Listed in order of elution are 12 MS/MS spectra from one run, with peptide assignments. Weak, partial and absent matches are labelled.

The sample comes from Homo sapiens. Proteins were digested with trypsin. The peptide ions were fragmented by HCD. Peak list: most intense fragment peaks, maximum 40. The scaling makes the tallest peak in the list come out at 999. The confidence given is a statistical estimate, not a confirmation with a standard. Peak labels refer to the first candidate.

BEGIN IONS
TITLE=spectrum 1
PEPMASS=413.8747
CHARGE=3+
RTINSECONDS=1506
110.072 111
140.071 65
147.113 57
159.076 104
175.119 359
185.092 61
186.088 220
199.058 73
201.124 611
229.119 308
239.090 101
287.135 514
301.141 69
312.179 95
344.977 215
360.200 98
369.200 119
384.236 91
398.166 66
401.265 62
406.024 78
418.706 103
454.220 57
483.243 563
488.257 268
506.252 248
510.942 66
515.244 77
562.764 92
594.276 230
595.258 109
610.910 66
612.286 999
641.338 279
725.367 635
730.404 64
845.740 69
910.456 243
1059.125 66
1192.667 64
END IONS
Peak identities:
175.12  y1 +R
312.18  y2 +H
369.20  y3 +G
483.24  y4 +N
612.29  y5 +E
725.37  y6 +I
910.46  y8 +GQ
506.25  y9^2 +T
229.12  b2 +VE
515.24  b5 +TGQ
594.28  y5-18
595.26  y5-17
418.71  y7-17^2
201.12  a2
159.08  int(TG)
186.09  int(GQ)
287.14  int(TGQ)
110.07  immonium H
Ranking:
  VETGQIENGHR | almost certain
Likely interfering peptide: RQVQELQGQR (3+, m/z 414.56): y3 360.20, b3 384.24, y4 488.26, b5 641.34

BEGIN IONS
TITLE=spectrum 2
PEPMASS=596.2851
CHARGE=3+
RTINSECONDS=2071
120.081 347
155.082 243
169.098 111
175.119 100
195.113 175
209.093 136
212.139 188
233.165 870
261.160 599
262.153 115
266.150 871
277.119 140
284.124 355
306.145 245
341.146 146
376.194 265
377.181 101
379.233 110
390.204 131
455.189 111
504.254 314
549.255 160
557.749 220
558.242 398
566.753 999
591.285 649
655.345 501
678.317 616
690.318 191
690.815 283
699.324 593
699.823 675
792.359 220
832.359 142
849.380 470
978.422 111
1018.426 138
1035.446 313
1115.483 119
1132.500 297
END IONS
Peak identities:
175.12  y1 +R
262.15  y2 +S
376.19  y3 +N
504.25  y4 +Q
591.29  y5 +S
678.32  y6 +S
792.36  y7 +N
849.38  y8 +G
978.42  y9 +E
1035.45  y10 +G
1132.50  y11 +P
566.75  y11^2
699.32  y14^2 +PPA
261.16  b2 +IF
390.20  b3 +E
655.35  b6 +PPA
832.36  y8-17
1018.43  y10-17
557.75  y11-18^2
558.24  y11-17^2
690.32  y14-18^2
690.82  y14-17^2
233.17  a2
155.08  int(PG)
169.10  int(PA)
195.11  int(PP)
266.15  int(PPA)
277.12  int(FE)
284.12  int(PGE)
341.15  int(PGEG)
455.19  int(PGEGN)
120.08  immonium F
699.82  y14^2 13C
Ranking:
  IFEPPAPGEGNSSQNSR | almost certain

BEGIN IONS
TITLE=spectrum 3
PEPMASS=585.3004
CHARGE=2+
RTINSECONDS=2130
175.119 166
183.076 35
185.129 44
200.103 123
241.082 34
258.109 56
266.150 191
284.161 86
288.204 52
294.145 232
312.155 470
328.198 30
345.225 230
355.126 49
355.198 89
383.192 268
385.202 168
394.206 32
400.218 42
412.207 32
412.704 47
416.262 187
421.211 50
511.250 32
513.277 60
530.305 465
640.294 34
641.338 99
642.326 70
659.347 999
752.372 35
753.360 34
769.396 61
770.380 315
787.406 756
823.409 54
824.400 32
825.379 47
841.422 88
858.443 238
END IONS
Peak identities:
175.12  y1 +R
288.20  y2 +L
345.23  y3 +G
416.26  y4 +A
530.31  y5 +N
659.35  y6 +E
787.41  y7 +Q
394.21  y7^2
858.44  y8 +A
312.16  b3 +[Gln->pyro-Glu]-QSL
383.19  b4 +A
511.25  b5 +Q
640.29  b6 +E
825.38  b8 +NA
328.20  y3-17
513.28  y5-17
641.34  y6-18
642.33  y6-17
769.40  y7-18
770.38  y7-17
385.20  y7-18^2
841.42  y8-17
421.21  y8-17^2
294.15  b3-18
284.16  a3
355.20  a4
185.13  int(LA)
200.10  int(AQ)
258.11  int(QE)
400.22  int(SLAQ)
Ranking:
  [Gln->pyro-Glu]-QSLAQENAGLR | almost certain

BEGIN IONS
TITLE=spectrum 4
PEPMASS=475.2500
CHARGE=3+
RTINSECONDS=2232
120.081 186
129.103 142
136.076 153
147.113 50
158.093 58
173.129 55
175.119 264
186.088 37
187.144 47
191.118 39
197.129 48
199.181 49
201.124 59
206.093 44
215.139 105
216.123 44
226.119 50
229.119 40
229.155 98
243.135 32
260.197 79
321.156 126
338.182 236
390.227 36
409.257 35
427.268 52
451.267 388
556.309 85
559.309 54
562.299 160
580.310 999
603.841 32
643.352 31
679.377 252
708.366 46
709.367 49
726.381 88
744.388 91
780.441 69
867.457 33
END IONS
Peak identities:
175.12  y1 +R
338.18  y2 +Y
451.27  y3 +I
580.31  y4 +E
679.38  y5 +V
867.46  y7 +ST
186.09  b2 +AN
427.27  b4 +KL
556.31  b5 +E
744.39  b7 +ST
321.16  y2-17
562.30  y4-18
409.26  b4-18
726.38  b7-18
158.09  a2
173.13  int(TV-28)
201.12  int(TV)
215.14  int(LE-28)
229.12  int(VE)
243.14  int(LE)
136.08  immonium Y
Ranking:
  ANKLESTVEIYR with an M+1 precursor | highly likely

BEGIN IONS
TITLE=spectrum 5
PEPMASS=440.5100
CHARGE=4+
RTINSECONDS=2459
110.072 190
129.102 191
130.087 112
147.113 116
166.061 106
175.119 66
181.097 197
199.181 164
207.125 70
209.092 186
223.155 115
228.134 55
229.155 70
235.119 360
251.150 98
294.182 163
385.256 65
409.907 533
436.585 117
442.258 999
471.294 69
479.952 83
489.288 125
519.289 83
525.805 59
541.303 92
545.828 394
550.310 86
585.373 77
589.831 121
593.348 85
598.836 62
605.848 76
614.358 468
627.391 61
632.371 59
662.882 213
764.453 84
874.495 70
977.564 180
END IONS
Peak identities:
147.11  y1 +K
471.29  y4 +PVQ
627.39  y5 +R
764.45  y6 +H
977.56  y8 +NV
489.29  y8^2
545.83  y9^2 +I
614.36  y10^2 +H
409.91  y10^3
662.88  y11^2 +P
442.26  y11^3
479.95  y12^3 +L
209.09  b2 +[Gln->pyro-Glu]-QP
129.10  y1-18
130.09  y1-17
605.85  y10-17^2
181.10  a2
294.18  a3
207.13  int(PH-28)
223.16  int(HI-28)
228.13  int(IN)
235.12  int(PH)
251.15  int(HI)
110.07  immonium H
Ranking:
  [Gln->pyro-Glu]-QPLLPHINVHRPVQK | almost certain

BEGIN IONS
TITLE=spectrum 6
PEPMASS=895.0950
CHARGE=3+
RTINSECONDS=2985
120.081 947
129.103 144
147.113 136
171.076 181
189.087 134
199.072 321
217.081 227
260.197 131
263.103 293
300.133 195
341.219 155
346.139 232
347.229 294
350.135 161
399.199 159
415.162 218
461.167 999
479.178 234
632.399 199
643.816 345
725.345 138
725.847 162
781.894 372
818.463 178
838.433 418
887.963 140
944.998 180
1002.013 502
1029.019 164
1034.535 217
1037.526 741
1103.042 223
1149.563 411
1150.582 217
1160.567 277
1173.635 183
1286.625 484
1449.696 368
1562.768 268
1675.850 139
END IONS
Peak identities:
147.11  y1 +K
260.20  y2 +L
347.23  y3 +S
632.40  y6 +TAL
818.46  y8 +AD
1034.54  y10 +TD
1149.56  y11 +D
1286.63  y12 +H
643.82  y12^2
1449.70  y13 +Y
725.35  y13^2
1562.77  y14 +L
781.89  y14^2
1675.85  y15 +I
838.43  y15^2
887.96  y16^2 +V
945.00  y17^2 +N
1002.01  y18^2 +N
1037.53  y19^2 +A
1103.04  y20^2 +M
1160.57  y21^2 +D
217.08  b2 +ES
479.18  b4 +FD
129.10  y1-18
1029.02  y19-17^2
199.07  b2-18
346.14  b3-18
461.17  b4-18
189.09  a2
263.10  int(FD)
300.13  int(ANN)
350.14  int(SFD)
399.20  int(ANNV)
120.08  immonium F
725.85  y13^2 13C
Ranking:
  ESFDMANNVILYHDTDADTALSLK | almost certain

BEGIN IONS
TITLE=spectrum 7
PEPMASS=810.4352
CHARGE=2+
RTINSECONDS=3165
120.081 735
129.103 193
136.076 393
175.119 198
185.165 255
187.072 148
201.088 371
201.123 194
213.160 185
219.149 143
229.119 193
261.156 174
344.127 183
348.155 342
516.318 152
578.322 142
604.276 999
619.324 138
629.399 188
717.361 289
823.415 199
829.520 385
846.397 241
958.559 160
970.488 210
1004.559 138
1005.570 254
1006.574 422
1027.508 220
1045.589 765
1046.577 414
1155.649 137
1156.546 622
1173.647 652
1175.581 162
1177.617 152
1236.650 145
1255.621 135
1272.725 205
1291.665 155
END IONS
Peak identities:
175.12  y1 +R
516.32  y4 +EVL
629.40  y5 +I
829.52  y7 +SI
958.56  y8 +E
1045.59  y9 +S
1173.65  y10 +Q
1272.73  y11 +V
201.09  b2 +EA
348.16  b3 +F
1155.65  y10-18
578.32  y10-18^2
120.08  immonium F
Ranking:
  EAFVQSESIIEVLR | almost certain

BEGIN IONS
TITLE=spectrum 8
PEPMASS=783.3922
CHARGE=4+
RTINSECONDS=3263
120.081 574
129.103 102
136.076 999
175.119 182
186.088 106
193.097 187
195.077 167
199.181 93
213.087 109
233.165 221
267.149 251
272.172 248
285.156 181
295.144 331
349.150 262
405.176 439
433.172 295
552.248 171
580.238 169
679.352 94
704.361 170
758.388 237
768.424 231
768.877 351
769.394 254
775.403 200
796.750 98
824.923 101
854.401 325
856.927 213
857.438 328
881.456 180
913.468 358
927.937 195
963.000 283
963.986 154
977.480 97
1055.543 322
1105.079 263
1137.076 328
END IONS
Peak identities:
175.12  y1 +R
856.93  y14^2
913.47  y15^2 +L
963.00  y16^2 +V
1055.54  y18^2 +GQ
1137.08  y19^2 +Y
758.39  y19^3
824.92  y14-64^2
1105.08  y19-64^2
213.09  b2-18
433.17  b4-18
580.24  b5-18
186.09  int(GQ)
267.15  int(FF-28)
285.16  int(GQV)
295.14  int(FF)
349.15  int(YGQ)
120.08  immonium F
136.08  immonium Y
Ranking:
  ETGYFFIYGQVLYTDKTYAM[Oxidation]GHLIQR | highly likely

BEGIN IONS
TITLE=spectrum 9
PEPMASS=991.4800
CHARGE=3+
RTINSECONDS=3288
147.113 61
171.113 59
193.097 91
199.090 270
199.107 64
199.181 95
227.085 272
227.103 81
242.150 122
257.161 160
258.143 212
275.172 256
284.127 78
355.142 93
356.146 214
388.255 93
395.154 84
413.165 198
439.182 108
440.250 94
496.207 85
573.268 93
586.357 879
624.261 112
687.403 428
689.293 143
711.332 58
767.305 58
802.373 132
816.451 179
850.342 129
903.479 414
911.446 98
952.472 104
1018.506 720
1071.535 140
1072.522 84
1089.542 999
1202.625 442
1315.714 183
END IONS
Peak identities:
147.11  y1 +K
275.17  y2 +Q
388.26  y3 +I
586.36  y5 +PT
687.40  y6 +T
816.45  y7 +E
903.48  y8 +S
1018.51  y9 +D
1089.54  y10 +A
1202.63  y11 +I
1315.71  y12 +L
171.11  b2 +AV
711.33  b7
911.45  b9 +TV
257.16  y2-18
258.14  y2-17
1071.54  y10-18
1072.52  y10-17
199.11  int(TP)
227.10  int(PE)
242.15  int(LQ)
284.13  int(GPE)
356.15  int(PEE)
413.17  int(GPEE)
440.25  int(PTIQ)
Ranking:
  AVQGPEETVTQ[Deamidated]DC[Carbamidomethyl]LQLIADSETPTIQK | less likely
  AVQGPEETVTQDC[Carbamidomethyl]LQLIADSETPTIQK with an M+1 precursor | less likely
  AVQGPEETVTQDC[Carbamidomethyl]LQ[Deamidated]LIADSETPTIQK | less likely

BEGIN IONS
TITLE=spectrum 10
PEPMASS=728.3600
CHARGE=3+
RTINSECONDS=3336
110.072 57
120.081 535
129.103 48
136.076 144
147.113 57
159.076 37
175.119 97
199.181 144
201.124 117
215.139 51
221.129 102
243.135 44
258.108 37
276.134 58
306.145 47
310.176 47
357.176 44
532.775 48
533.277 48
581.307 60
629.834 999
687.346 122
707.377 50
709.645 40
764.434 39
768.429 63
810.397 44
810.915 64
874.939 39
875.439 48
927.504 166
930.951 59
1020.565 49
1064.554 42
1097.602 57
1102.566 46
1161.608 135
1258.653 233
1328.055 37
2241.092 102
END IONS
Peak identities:
175.12  y1 +R
764.43  y6
1064.55  y8 +HY
532.78  y8^2
1161.61  y9 +P
581.31  y9^2
1258.65  y10 +P
629.83  y10^2
687.35  y11^2 +D
874.94  y14^2 +EVF
159.08  b2 +TG
306.15  b3 +F
201.12  int(SL)
215.14  int(EL-28)
243.14  int(EL)
258.11  int(QE)
276.13  int(FQ)
357.18  int(QEV)
110.07  immonium H
120.08  immonium F
136.08  immonium Y
533.28  y8^2 13C
875.44  y14^2 13C
Ranking:
  TGFQEVFDPPHYELFSLR with an M+1 precursor | highly likely

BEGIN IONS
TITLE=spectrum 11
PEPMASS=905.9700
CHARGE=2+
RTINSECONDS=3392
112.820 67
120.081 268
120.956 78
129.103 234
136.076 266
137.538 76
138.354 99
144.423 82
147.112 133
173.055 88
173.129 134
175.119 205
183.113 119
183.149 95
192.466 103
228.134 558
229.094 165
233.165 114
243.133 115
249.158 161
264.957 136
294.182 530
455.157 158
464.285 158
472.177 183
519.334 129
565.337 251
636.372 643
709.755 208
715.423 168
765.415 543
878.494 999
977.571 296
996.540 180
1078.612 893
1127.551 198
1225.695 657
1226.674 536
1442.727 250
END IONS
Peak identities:
147.11  y1 +K
294.18  y2 +F
464.29  y4 +GI
565.34  y5 +T
636.37  y6 +A
765.42  y7 +E
878.49  y8 +L
977.57  y9 +V
1078.61  y10 +T
1225.70  y11 +F
228.13  b2 +LN
129.10  y1-18
243.13  int(LE)
120.08  immonium F
Ranking:
  LNN[Deamidated]NEFTVLEATGIFK | about even
  LNNN[Deamidated]EFTVLEATGIFK | about even
  LNNNEFTVLEATGIFK with an M+1 precursor | less likely

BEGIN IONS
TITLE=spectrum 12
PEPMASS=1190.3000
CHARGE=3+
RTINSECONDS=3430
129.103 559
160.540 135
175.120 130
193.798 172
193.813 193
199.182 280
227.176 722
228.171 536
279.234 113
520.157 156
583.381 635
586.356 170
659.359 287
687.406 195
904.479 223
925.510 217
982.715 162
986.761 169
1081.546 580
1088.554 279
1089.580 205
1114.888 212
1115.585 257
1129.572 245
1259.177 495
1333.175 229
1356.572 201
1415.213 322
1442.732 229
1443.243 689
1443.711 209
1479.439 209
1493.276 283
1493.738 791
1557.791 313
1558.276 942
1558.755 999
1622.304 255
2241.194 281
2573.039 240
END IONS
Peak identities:
175.12  y1 +R
925.51  y8
1088.55  y9 +Y
659.36  y11^2 +KT
1129.57  y19^2
1333.18  y22^2 +FFI
1443.24  y24^2 +GY
1493.74  y25^2 +T
1558.28  y26^2 +E
1622.30  y27^2 +K
227.18  b2 +IL
583.38  b5 +VKE
1415.21  b24-17^2
1443.71  b25-17^2
199.18  a2
228.17  int(VK)
Ranking:
  ILVKETGYFFIYGQ[Deamidated]VLYTDKTYAMGHLIQR | more likely than not
  ILVKETGYFFIYGQVLYTDKTYAMGHLIQR with an M+1 precursor | less likely